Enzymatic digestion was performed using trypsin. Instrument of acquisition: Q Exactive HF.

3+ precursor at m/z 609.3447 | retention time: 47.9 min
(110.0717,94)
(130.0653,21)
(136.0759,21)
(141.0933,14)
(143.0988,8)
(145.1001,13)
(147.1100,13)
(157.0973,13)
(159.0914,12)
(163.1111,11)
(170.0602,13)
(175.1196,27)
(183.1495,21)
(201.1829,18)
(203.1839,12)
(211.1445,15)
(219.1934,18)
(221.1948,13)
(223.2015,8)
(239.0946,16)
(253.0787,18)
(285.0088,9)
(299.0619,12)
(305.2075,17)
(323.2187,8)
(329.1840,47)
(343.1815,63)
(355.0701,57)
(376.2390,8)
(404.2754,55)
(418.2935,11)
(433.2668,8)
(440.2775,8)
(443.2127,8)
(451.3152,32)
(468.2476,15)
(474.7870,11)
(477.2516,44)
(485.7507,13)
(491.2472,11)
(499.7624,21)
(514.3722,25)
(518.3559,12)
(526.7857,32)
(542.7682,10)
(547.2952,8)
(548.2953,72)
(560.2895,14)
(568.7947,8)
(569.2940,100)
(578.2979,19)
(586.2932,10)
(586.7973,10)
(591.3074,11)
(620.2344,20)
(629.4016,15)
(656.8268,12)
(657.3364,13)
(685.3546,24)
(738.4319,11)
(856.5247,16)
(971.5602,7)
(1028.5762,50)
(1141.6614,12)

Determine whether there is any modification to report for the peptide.
Yes. Modification(s): an iTRAQ 8-plex tag on the N-terminus.

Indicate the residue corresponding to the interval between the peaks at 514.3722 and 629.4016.
The separation is 115.0294, consistent with aspartate (D) at residue mass 115.0269.

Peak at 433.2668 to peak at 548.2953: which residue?
Between the peaks lies a gap of 115.0285, matching aspartate (D), for which the residue mass is 115.0269.

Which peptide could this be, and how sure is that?
(itraq8)-AGDHLGDNLDLLLR (strong)

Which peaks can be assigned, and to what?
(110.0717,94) imm. H
(130.0653,21) ?
(136.0759,21) ?
(141.0933,14) ?
(143.0988,8) ?
(145.1001,13) ?
(147.1100,13) ?
(157.0973,13) ?
(159.0914,12) ?
(163.1111,11) ?
(170.0602,13) ?
(175.1196,27) y1
(183.1495,21) ?
(201.1829,18) ?
(203.1839,12) ?
(211.1445,15) ?
(219.1934,18) ?
(221.1948,13) ?
(223.2015,8) ?
(239.0946,16) ?
(253.0787,18) ?
(285.0088,9) ?
(299.0619,12) ?
(305.2075,17) ?
(323.2187,8) ?
(329.1840,47) ?
(343.1815,63) b4^2
(355.0701,57) ?
(376.2390,8) ?
(404.2754,55) ?
(418.2935,11) ?
(433.2668,8) b2
(440.2775,8) ?
(443.2127,8) ?
(451.3152,32) ?
(468.2476,15) ?
(474.7870,11) ?
(477.2516,44) ?
(485.7507,13) b7^2
(491.2472,11) ?
(499.7624,21) ?
(514.3722,25) y4
(518.3559,12) ?
(526.7857,32) ?
(542.7682,10) b8^2
(547.2952,8) ?
(548.2953,72) b3
(560.2895,14) ?
(568.7947,8) ?
(569.2940,100) ?
(578.2979,19) ?
(586.2932,10) ?
(586.7973,10) ?
(591.3074,11) ?
(620.2344,20) ?
(629.4016,15) y5
(656.8268,12) b10^2
(657.3364,13) ?
(685.3546,24) b4
(738.4319,11) ?
(856.5247,16) y7
(971.5602,7) y8
(1028.5762,50) y9
(1141.6614,12) y10

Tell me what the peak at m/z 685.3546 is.
The peak at m/z 685.3546 is b4: the first 4 residues (AGDH), charge 1+.

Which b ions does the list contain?
b2, b3, b4, b7, b8 and b10.

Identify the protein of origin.
Importin-9 (C7M84_024671, A0A423U0D8), residues 763 to 776.